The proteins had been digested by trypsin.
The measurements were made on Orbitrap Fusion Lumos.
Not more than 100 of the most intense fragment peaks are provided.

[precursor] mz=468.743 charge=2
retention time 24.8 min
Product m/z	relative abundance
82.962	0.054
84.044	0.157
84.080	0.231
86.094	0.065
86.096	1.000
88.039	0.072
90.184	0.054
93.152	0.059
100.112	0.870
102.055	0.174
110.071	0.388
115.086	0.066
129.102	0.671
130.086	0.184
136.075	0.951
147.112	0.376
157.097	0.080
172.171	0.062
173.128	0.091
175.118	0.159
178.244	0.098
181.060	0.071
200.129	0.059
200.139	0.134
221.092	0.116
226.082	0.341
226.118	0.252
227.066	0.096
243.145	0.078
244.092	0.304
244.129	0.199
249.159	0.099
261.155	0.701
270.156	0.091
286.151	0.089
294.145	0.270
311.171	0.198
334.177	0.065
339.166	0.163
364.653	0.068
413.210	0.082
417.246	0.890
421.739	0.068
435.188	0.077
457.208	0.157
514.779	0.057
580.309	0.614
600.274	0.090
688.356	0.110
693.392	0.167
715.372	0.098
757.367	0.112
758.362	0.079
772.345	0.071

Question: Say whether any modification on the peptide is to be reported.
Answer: No, none.

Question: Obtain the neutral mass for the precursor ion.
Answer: It is 935.471 Da, since (m/z − 1.00728) × 2 gives that value.

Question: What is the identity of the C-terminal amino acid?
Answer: Lysine, i.e. K.

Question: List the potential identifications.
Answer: ENLYGVNK
Assignment confidence: almost certain, 99%
Other possibilities: none close

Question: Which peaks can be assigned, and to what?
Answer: 147.112 y1; 261.155 y2; 417.246 y4; 580.309 y5; 693.392 y6; 244.092 b2; 129.102 y1-H2O; 130.086 y1-NH3; 243.145 y2-H2O; 244.129 y2-NH3; 226.082 b2-H2O; 227.066 b2-NH3; 339.166 b3-H2O; 102.055 a1; 157.097 internal GV; 221.092 internal YG; 334.177 internal LYG; 84.044 imm E-H2O; 84.080 imm K-NH3; 86.096 imm L/I; 136.075 imm Y

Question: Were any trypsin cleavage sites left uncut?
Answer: There are none.

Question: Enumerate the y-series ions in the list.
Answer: y1, y2, y4, y5 and y6.

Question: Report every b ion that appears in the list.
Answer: b2.

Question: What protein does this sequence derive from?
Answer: Peptidase M6 (CUB97_03000, A0A2M8M7Z6), residues 494 to 501; it is shared, with other genes numbering 13.